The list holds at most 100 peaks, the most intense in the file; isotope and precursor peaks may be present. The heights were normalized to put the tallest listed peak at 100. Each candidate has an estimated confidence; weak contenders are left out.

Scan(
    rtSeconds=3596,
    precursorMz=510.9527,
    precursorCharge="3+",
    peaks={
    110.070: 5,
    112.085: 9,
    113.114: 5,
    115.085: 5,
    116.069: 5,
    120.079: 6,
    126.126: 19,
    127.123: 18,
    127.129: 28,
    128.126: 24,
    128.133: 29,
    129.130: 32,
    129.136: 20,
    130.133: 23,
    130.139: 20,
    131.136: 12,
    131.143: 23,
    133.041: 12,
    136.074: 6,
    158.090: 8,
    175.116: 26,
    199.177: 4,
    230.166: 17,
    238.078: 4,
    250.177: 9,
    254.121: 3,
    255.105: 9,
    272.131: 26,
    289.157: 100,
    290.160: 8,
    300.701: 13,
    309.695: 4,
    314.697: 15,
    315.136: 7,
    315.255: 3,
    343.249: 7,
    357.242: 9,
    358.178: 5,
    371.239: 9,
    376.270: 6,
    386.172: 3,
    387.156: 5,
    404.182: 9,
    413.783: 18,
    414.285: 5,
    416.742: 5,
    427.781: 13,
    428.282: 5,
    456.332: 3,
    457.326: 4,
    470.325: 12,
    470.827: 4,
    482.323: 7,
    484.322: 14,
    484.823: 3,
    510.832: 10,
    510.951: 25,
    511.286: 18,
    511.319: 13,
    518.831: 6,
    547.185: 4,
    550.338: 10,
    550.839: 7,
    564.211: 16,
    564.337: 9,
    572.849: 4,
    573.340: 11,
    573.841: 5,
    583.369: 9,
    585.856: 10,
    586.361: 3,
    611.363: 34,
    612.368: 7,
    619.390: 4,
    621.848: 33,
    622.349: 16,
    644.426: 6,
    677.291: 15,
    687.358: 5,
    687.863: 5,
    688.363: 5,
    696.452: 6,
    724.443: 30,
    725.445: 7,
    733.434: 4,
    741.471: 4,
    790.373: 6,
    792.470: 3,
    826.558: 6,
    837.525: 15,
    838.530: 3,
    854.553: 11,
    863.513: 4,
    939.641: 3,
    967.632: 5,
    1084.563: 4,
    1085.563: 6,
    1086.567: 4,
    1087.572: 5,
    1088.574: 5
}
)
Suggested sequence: (+229.16)-LRELLLC(+57.02)N(+0.98)NR (99%)
PTMs: a TMT 6/10/11-plex tag on the N-terminus, carbamidomethylation on C7 and deamidation on N8
Intensity explained: 73%
Cleavages seen: 9 of 9
Observed mass: 1529.836 Da
Stretches of unproven order: none
Labelled peaks:
289.16: y2
611.36: b3-NH3
621.85: b8++
129.13: tag reporter
724.44: b4-NH3
128.13: tag reporter
127.13: tag reporter
175.12: y1
272.13: y2-NH3
510.95: prec+++
128.13: tag reporter
131.14: tag reporter
130.13: tag reporter
130.14: tag reporter
129.14: tag reporter
126.13: tag reporter
127.12: tag reporter
511.29: prec+++ M+1
230.17: whole tag
622.35: b8++ M+1
564.21: y4
677.29: y5
837.53: b5-NH3
314.70: b3++
484.32: b6++
427.78: b5++
131.14: tag reporter
133.04: imm. C(cam)
854.55: b5
404.18: y3
112.09: imm. R-NH3
371.24: b4++
564.34: b7++
250.18: b2++
290.16: y2 M+1
158.09: y1-NH3
482.32: b2-NH3
612.37: b3-NH3 M+1
725.45: b4-NH3 M+1
343.25: b1
826.56: a5
790.37: y6
428.28: b5++ M+1
387.16: y3-NH3
967.63: b6
741.47: b4
547.19: y4-NH3
838.53: b5-NH3 M+1
315.26: a1
484.82: b6++ M+1
386.17: y3-H2O
939.64: a6

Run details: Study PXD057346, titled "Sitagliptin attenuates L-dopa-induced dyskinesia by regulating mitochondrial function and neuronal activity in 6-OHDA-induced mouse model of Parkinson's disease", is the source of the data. organism=Mus musculus. The sample: run type: fraction series; material: striatum; mixed conditions: vehicle + L-dopa and sitagliptin + L-dopa; fraction: fraction 01. The digesting enzyme was trypsin. Mass spectrometer Orbitrap Exploris 240, fragmentation HCD.